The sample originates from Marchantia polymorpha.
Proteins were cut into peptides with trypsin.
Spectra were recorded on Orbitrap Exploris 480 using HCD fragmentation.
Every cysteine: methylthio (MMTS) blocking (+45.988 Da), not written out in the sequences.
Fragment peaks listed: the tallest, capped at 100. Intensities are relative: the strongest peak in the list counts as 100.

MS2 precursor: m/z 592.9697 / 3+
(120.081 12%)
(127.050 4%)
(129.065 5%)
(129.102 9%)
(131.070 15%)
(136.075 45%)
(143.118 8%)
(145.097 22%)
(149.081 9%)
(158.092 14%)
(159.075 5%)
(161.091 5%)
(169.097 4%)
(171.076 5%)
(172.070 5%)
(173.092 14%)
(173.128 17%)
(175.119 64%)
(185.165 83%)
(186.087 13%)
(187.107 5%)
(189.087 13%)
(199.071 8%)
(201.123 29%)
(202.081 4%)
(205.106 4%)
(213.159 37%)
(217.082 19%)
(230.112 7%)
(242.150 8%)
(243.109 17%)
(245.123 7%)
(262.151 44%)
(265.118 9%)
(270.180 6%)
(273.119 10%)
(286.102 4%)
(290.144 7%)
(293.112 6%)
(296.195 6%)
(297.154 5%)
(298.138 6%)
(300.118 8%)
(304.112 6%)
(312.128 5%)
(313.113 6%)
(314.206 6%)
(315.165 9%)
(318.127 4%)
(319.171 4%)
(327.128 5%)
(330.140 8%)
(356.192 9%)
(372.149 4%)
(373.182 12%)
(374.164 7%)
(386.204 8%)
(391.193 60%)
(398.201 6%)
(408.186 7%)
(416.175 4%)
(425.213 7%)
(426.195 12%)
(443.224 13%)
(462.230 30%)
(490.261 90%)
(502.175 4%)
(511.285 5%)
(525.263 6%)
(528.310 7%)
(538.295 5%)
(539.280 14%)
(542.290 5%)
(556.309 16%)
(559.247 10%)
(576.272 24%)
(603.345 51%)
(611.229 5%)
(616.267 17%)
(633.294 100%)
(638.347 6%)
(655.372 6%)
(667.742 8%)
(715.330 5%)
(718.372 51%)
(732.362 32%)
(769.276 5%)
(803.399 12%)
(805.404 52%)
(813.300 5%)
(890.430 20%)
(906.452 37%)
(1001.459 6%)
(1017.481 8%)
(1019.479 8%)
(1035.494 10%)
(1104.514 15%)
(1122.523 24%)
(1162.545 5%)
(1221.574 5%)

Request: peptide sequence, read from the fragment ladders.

The neutral mass of the precursor (m/z 592.9697, 3+) is 1775.887 Da.

Start at 19.018 (water plus a proton) and follow the y series from the C-terminus:
y1 175.119: +156.101 = R
y2 290.144: +115.025 = D
y3 391.193: +101.049 = T
y4 490.261: +99.068 = V
y5 603.345: +113.084 = L/I
y6 718.372: +115.027 = D
y7 805.404: +87.032 = S
y8 906.452: +101.048 = T
y9 1035.494: +129.042 = E
y10 1122.523: +87.029 = S
Last y ion to whole peptide (MH+): 654.37 = residues not identified by this step

b ladder (N-terminus first), start = proton (1.007):
b2 201.123: +200.116 = possibly L/I + S, or T + V
b3 315.165: +114.042 = N
b4 386.204: +71.039 = A
b5 443.224: +57.020 = G
b6 556.309: +113.085 = L/I
b7 655.372: +99.063 = V

From these steps alone: [200.116 Da]NAGLVSETSDLVTDR. Leu and Ile weigh the same, so both are written L.

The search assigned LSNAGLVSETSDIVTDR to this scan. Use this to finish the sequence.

The gap of 200.116 is LS, calculated 200.116.
The whole peptide comes to 1775.890 Da, against 1775.887 measured.

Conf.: secure
Identified fragments: 175.119 = y1 | 290.144 = y2 | 391.193 = y3 | 490.261 = y4 | 603.345 = y5 | 718.372 = y6 | 805.404 = y7 | 906.452 = y8 | 1035.494 = y9 | 1122.523 = y10 | 201.123 = b2 | 315.165 = b3 | 386.204 = b4 | 443.224 = b5 | 556.309 = b6 | 655.372 = b7 | 158.092 = y1-17 | 273.119 = y2-17 | 373.182 = y3-18 | 374.164 = y3-17 | 1017.481 = y9-18 | 1104.514 = y10-18 | 297.154 = b3-18 | 298.138 = b3-17 | 425.213 = b5-18 | 426.195 = b5-17 | 538.295 = b6-18 | 539.280 = b6-17 | 638.347 = b7-17 | 173.128 = a2 | 528.310 = a6 | 129.065 = internal AG | 161.091 = internal TS-28 | 169.097 = internal VS-18 | 171.076 = internal TS-18 | 185.165 = internal LV-28 | 186.087 = internal NA | 187.107 = internal VS | 189.087 = internal TS | 199.071 = internal SE-18 | 202.081 = internal SN | 213.159 = internal LV | 217.082 = internal SE | 242.150 = internal AGL | 243.109 = internal NAG | 270.180 = internal GLV | 286.102 = internal TSD-18 | 296.195 = internal IVT-18 | 300.118 = internal SET-18 | 304.112 = internal TSD | 314.206 = internal IVT | 318.127 = internal SET | 330.140 = internal SNAG | 356.192 = internal NAGL